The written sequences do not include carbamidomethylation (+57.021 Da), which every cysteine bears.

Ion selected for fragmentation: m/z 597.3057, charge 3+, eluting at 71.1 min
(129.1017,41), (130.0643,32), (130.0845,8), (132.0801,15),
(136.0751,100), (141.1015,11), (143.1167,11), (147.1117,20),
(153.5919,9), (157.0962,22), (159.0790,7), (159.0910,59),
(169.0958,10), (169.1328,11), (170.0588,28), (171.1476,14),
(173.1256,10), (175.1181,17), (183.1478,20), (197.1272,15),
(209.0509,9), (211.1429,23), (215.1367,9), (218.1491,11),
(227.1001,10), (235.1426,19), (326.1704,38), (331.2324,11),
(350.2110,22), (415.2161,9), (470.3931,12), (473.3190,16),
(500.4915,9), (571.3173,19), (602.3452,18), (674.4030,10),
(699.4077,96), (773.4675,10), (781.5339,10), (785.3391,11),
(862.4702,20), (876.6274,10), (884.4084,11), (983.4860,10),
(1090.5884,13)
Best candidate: WTDSPLDLYPEGLRK (confidence 90%)
Intensity explained: 56%
Backbone bonds with an ion: 6 of 14
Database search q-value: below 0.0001
Protein match: S-transferase (yqjG, A0A0K2GH94)
Protein positions: 150-164
Organism: Nitrospira moscoviensis
Neutral mass: 1788.895 Da
Order taken from the database: W1-P5, D7-L8, P10-E11, G12-R14
Peak assignments: 147.1117 (y1 +K), 473.3190 (y4 +GLR), 699.4077 (y6 +PE), 350.2110 (y6 2+), 862.4702 (y7 +Y), 1090.5884 (y9 +DL), 602.3452 (y10 2+ +L), 129.1017 (y1-H2O), 130.0845 (y1-NH3), 183.1478 (internal PL-CO), 211.1429 (internal PL), 227.1001 (internal PE), 326.1704 (internal PLD), 136.0751 (Y immonium), 159.0910 (W immonium)

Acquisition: The sample derives from Nitrospira moscoviensis. Protein cleavage by trypsin. Which instrument? Q Exactive.